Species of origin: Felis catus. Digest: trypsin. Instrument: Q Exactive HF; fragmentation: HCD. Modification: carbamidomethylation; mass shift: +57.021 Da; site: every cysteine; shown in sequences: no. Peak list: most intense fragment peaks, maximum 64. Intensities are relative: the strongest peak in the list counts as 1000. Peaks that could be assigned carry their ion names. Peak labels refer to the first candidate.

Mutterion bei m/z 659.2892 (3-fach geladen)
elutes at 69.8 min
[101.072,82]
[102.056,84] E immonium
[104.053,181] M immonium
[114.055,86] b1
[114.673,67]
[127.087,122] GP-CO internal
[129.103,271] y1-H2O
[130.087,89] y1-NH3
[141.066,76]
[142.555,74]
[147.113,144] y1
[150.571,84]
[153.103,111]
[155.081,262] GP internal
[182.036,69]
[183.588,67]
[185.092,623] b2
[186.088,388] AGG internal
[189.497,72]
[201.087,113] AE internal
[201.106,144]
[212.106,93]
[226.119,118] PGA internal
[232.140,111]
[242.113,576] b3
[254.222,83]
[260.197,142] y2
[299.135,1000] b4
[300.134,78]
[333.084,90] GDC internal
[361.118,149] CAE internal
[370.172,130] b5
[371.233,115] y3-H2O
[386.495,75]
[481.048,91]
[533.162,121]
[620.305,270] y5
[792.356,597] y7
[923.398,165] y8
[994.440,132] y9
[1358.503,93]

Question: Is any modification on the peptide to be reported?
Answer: Modified: yes (acetylation on the N-terminus).

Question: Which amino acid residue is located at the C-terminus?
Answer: Lysine (K).

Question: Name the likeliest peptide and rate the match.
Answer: [Acetyl]-AAGGAEGGSGPGAAMGDCAEIK - 0.99

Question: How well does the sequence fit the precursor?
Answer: The mass error is +2.3 ppm, as the calculated m/z is 659.2877.